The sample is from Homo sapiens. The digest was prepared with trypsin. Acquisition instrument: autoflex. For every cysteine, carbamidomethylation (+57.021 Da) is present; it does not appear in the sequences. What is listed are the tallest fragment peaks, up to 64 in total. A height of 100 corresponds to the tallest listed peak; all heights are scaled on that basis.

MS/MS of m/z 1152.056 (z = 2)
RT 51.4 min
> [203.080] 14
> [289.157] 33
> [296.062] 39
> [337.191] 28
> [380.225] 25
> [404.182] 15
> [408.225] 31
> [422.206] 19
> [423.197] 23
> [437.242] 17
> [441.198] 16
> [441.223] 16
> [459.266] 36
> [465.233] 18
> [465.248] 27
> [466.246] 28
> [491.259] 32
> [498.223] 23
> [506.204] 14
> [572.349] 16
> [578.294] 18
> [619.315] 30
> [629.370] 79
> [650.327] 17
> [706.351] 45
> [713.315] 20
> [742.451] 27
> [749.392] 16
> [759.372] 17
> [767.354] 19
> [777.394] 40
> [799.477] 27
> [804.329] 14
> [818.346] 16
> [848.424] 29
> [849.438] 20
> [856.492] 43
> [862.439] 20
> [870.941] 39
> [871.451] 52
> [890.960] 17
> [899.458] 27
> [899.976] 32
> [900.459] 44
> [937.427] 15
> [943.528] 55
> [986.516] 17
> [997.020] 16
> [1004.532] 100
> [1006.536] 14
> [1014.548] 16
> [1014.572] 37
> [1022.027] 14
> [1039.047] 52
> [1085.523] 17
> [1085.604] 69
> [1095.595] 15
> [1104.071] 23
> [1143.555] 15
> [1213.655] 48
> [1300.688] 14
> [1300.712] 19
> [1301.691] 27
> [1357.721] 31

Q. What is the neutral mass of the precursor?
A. Multiplying (m/z − 1.00728) by 2 gives a neutral mass of 2302.097 Da.

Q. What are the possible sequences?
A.
#1 GAS[Phospho]PLGPGSAAGSGAAASGGLGLGLGGR	99%

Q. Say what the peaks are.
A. 289.157 -> y3+; 459.266 -> y5+; 572.349 -> y6+; 629.370 -> y7+; 742.451 -> y8+; 799.477 -> y9+; 856.492 -> y10+; 943.528 -> y11+; 1014.572 -> y12+; 1085.604 -> y13+; 1213.655 -> y15+; 1300.688 -> y16+; 1357.721 -> y17+; 870.941 -> y22++; 899.458 -> y23++; 1004.532 -> y25++; 296.062 -> b3+; 506.204 -> b5+; 804.329 -> b9+; 862.439 -> y22-NH3++; 890.960 -> y23-NH3++; 1039.047 -> y26-H3PO4++; 408.225 -> b5-H3PO4+; 465.248 -> b6-H3PO4+; 619.315 -> b8-H3PO4+; 706.351 -> b9-H3PO4+; 777.394 -> b10-H3PO4+; 848.424 -> b11-H3PO4+; 1143.555 -> prec-NH3++

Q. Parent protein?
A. Myb/SANT-like DNA-binding domain-containing protein 2 (MSANTD2, Q6P1R3), residues 46 to 73.